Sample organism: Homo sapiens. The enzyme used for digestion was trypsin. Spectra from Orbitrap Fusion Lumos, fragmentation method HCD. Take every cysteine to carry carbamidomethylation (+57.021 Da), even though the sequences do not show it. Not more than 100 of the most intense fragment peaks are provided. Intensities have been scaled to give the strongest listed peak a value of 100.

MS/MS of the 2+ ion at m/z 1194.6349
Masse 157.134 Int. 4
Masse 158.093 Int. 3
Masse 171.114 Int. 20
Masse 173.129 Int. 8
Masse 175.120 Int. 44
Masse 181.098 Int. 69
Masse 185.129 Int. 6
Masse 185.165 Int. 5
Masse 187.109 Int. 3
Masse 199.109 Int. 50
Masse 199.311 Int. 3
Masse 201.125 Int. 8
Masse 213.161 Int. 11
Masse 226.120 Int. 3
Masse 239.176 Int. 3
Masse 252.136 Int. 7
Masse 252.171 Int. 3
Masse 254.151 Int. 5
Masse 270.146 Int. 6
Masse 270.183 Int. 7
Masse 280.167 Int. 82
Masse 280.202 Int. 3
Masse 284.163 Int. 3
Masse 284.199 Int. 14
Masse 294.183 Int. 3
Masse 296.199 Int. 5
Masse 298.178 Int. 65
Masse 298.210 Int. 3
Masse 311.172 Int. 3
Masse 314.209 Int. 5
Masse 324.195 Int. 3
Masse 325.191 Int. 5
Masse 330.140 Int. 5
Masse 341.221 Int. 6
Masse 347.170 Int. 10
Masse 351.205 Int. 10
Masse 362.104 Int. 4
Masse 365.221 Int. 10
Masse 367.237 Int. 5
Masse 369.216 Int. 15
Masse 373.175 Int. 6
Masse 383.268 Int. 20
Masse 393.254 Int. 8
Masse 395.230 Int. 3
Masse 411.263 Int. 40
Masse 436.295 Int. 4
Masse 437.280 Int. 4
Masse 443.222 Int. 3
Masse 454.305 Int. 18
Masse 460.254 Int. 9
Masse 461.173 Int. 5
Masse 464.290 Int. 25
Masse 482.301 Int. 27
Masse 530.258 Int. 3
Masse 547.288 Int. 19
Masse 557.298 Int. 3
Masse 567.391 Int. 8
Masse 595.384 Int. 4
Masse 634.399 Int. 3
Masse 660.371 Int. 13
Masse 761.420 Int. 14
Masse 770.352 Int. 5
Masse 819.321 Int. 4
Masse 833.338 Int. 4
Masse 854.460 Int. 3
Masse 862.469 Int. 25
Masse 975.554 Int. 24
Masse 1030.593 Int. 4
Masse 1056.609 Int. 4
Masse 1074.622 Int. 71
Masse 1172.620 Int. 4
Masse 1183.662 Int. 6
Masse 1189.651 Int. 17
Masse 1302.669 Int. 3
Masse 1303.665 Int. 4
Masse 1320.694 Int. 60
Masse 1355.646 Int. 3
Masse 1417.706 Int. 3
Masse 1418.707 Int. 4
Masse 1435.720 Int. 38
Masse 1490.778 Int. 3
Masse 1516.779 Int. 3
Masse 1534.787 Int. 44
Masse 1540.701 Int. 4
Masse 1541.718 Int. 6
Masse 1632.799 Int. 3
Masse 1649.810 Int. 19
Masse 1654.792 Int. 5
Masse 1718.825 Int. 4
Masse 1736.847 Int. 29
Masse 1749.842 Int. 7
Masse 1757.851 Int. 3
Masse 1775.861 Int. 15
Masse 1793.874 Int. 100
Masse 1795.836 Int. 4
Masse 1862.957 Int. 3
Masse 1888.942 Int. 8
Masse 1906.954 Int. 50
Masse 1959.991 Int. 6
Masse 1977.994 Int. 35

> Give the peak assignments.
157.134 = int LA-CO, 158.093 = y1-NH3, 171.114 = a2, 173.129 = int TV-CO, 175.120 = y1, 181.098 = b2-H2O, 185.129 = int LA, 185.165 = int VL-CO, 199.109 = b2, 201.125 = int TV, 213.161 = int VL, 270.183 = a3, 280.167 = b3-H2O, 284.199 = int VLA, 296.199 = int TVL-H2O, 298.178 = b3, 314.209 = int TVL, 330.140 = y3-NH3, 347.170 = y3, 362.104 = int DMD, 373.175 = int LGSD, 383.268 = a4, 393.254 = b4-H2O, 411.263 = b4, 454.305 = a5, 460.254 = y4, 461.173 = int DVDM, 464.290 = b5-H2O, 482.301 = b5, 530.258 = y5-NH3, 547.288 = y5, 567.391 = a6, 595.384 = b6, 634.399 = b7-H2O, 660.371 = y6, 761.420 = y7, 854.460 = b9, 862.469 = y8, 975.554 = y9, 1056.609 = y10-H2O, 1074.622 = y10, 1172.620 = y11-NH3, 1189.651 = y11, 1302.669 = y12-H2O, 1303.665 = y12-NH3, 1320.694 = y12, 1417.706 = y13-H2O, 1418.707 = y13-H2O+i, 1435.720 = y13, 1516.779 = y14-H2O, 1534.787 = y14, 1632.799 = y15-NH3, 1649.810 = y15, 1718.825 = y16-H2O, 1736.847 = y16, 1775.861 = y17-H2O, 1793.874 = y17, 1888.942 = y18-H2O, 1906.954 = y18, 1959.991 = y19-H2O, 1977.994 = y19

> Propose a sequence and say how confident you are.
PTVLALGSDVDMDVLTTLSLGDR - 0.85

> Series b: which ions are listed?
b2, b3, b4, b5, b6 and b9.

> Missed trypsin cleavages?
None present.